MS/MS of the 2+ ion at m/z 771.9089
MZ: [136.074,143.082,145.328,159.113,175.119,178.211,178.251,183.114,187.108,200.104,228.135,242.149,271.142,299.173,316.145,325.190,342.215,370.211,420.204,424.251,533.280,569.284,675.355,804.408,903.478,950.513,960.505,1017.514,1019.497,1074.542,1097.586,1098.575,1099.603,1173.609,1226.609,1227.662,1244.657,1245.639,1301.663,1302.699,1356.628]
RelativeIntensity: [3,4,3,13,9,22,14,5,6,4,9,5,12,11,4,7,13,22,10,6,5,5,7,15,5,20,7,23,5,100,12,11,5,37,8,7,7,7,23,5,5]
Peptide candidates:
* AAVGAVGGGVEAALGMGR [99%]
Molecular formula: C64H111N21O21S
Calculated monoisotopic mass: 1541.7984 Da
Error: +3.1 ppm
Bond coverage: 13 of 17
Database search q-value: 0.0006
Measured neutral mass: 1541.803 Da
Residues the ladder does not order: G15-G17
Assignments: 143.082 (b2+), 175.119 (y1+), 228.135 (AVG internal), 242.149 (b3+), 271.142 (VGGG internal), 299.173 (b4+), 342.215 (a5+), 370.211 (b5+), 420.204 (y4+), 533.280 (y5+), 675.355 (y7+), 804.408 (y8+), 903.478 (y9+), 960.505 (y10+), 1017.514 (y11+), 1074.542 (y12+), 1173.609 (y13+), 1226.609 (y14-H2O+), 1244.657 (y14+), 1301.663 (y15+)

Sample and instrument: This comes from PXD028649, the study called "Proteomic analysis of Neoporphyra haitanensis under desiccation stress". The sample comes from Pyropia haitanensis. Freeze-dried thalli lysed in SDT buffer, acetone-precipitated, trypsin-digested, desalted; peptides fractionated and analysed by nano-LC (Easy-nLC 1200, PepMap C18) MS/MS on an Orbitrap Fusion Lumos; label-free quantification. Recorded for this sample: material: thalli; treatment: hydrated (control). Digest: trypsin. Setup: Orbitrap Fusion Lumos, HCD.